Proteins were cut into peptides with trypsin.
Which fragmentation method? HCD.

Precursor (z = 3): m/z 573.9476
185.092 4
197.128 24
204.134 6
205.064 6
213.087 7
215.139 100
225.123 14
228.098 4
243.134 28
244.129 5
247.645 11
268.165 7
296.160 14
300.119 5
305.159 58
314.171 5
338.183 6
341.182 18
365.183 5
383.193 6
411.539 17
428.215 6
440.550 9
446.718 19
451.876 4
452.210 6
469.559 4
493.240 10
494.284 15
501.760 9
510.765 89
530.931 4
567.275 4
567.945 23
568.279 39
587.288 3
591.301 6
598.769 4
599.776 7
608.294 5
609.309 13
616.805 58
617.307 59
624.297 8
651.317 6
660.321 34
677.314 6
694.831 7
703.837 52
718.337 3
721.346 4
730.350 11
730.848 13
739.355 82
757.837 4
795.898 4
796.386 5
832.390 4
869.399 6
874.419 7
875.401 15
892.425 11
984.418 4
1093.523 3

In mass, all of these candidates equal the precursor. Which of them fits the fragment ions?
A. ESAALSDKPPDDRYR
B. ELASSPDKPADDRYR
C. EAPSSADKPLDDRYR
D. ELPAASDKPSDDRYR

(B)
Matched b and y ion counts: 6 for A, 16 for B, 6 for C and 8 for D.

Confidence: 0.99
Identified fragments: y(2) 338.183, y(3) 494.284, y(3)(2+) 247.645, y(4) 609.309, y(4)(2+) 305.159, y(7) 892.425, y(7)(2+) 446.718, y(8)(2+) 510.765, y(9)(2+) 568.279, y(10)(2+) 616.805, y(11)(2+) 660.321, y(12)(2+) 703.837, y(12)(3+) 469.559, y(13)(2+) 739.355, y(13)(3+) 493.240, y(14)(2+) 795.898, y(14)(3+) 530.931, b(2) 243.134, b(3) 314.171, y(4)-H2O 591.301, y(7)-H2O 874.419, y(7)-NH3 875.401, y(8)-H2O(2+) 501.760, y(10)-NH3(2+) 608.294, y(11)-H2O(2+) 651.317, y(12)-H2O(2+) 694.831, y(13)-H2O(2+) 730.350, y(13)-NH3(2+) 730.848, b(2)-H2O 225.123, b(3)-H2O 296.160, b(4)-H2O 383.193, b(6)-H2O 567.275, b(11)-H2O 1093.523, a(2) 215.139, parent-H2O(3+) 567.945, internal SP 185.092, internal PD 213.087, internal DK 244.129, internal SPD 300.119, internal PDK 341.182, internal SPDK 428.215, internal PDKPAD 624.297, y(10)(2+)+i 617.307